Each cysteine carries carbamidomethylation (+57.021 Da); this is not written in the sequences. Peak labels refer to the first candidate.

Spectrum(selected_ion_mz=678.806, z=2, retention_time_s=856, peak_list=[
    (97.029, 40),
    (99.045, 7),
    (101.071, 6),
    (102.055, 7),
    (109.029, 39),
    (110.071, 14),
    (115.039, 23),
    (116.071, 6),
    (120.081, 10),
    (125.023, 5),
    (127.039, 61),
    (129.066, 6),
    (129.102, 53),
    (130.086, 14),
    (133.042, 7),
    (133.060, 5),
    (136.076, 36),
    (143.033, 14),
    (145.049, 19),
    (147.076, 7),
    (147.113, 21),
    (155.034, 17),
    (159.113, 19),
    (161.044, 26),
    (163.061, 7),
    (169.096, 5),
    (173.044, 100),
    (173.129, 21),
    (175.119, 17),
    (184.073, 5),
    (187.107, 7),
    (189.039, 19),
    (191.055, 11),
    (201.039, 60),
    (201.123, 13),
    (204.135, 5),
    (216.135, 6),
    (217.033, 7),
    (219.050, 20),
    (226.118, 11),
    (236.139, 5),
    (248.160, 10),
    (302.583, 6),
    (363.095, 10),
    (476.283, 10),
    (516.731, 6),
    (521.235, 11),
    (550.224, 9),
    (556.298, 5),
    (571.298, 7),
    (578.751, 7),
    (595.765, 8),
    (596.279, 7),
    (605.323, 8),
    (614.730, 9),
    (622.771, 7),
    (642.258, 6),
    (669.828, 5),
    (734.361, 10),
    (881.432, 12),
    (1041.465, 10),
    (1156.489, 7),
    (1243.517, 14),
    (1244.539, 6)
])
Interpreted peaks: 102.06 -> immonium E, 120.08 -> immonium F, 129.10 -> y1-H2O, 130.09 -> y1-NH3, 133.04 -> immonium C(cam), 147.11 -> y1, 173.13 -> a2, 201.12 -> b2, 476.28 -> y4, 521.24 -> y8++, 578.75 -> y9++, 605.32 -> y5, 734.36 -> y6, 881.43 -> y7, 1041.47 -> y8, 1156.49 -> y9, 1243.52 -> y10
Ranking:
* ISDCFEESNKK (prob. 99%)
PTMs: only the fixed ones | Calculated monoisotopic mass: 1355.6027 Da | Share of listed intensity explained: 24%

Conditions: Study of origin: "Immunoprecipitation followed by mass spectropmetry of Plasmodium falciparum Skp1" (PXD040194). Sample organism: Plasmodium falciparum 3D7. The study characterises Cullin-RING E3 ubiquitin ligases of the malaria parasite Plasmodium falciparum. enzyme=trypsin. Peptides were fragmented with HCD and the spectra were recorded on Q Exactive HF.